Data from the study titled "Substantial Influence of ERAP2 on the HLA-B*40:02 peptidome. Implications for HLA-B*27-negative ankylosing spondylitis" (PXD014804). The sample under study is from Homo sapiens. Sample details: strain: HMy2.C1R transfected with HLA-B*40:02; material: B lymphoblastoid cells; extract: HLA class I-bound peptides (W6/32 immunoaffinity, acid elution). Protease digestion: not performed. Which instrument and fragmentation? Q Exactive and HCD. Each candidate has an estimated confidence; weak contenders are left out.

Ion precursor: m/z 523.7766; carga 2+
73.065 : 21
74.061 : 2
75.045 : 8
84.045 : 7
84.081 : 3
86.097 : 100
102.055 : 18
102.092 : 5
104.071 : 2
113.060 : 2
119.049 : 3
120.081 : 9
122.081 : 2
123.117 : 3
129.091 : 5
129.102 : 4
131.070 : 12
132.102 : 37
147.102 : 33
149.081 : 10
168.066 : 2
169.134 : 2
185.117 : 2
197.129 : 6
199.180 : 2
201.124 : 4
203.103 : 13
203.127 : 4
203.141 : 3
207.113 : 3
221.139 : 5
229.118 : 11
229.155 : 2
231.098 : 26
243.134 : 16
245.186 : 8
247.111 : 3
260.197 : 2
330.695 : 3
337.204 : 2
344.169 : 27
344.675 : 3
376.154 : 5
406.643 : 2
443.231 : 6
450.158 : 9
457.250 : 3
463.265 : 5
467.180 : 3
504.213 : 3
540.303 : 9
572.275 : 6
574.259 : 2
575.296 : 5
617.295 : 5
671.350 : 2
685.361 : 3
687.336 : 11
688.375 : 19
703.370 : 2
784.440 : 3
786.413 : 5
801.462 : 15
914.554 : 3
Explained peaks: 74.06 = a1 | 84.05 = imm(E-18) | 86.10 = imm(L/I) | 102.06 = imm(E) | 132.10 = y1 | 169.13 = PV-28 internal | 197.13 = PV internal | 201.12 = VE-28 internal | 203.10 = a2 | 229.12 = VE internal | 231.10 = b2 | 243.13 = y2-18 | 247.11 = VM[Oxidation] internal | 376.15 = M[Oxidation]VE internal | 443.23 = PVM[Oxidation]V internal | 457.25 = LPVM[Oxidation] internal | 540.30 = b5 | 572.28 = PVM[Oxidation]VE internal | 685.36 = y6-18 | 687.34 = b6 | 703.37 = y6 | 786.41 = b7
Shortlist:
1. TELPVM[Oxidation]VEL - 0.99
Chemical formula: C46H79N9O16S
Calculated monoisotopic mass: 1045.5365 Da
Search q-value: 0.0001
Observed mass: 1045.539 Da